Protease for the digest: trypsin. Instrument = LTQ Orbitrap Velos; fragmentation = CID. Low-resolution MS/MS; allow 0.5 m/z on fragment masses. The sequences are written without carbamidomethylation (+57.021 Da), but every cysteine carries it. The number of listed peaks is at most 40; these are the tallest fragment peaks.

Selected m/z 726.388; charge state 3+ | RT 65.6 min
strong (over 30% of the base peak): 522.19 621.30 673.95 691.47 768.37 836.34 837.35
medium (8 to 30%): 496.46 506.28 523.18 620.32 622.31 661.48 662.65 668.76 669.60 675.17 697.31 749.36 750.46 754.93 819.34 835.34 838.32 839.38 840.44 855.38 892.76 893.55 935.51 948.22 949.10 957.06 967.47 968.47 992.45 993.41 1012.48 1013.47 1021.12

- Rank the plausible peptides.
  K[+8.0142]QQLYVSSNEGVSQVSLHR[+10.0083]
Estimated confidence: 0.99

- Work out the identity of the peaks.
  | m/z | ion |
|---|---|
| 506.28 | b4+ |
| 522.19 | y4+ |
| 523.18 | y4+ iso1 |
| 621.30 | y5+ |
| 622.31 | y5+ iso1 |
| 749.36 | y6+ |
| 754.93 | y14++ |
| 768.37 | b6+ |
| 819.34 | y7-NH3+ or b15-H2O++ |
| 836.34 | y7+ or y15++ |
| 855.38 | b7+ |
| 935.51 | y8+ |
| 957.06 | y17++ |
| 992.45 | y9+ |
| 993.41 | y9+ iso1 |
| 1021.12 | y18++ |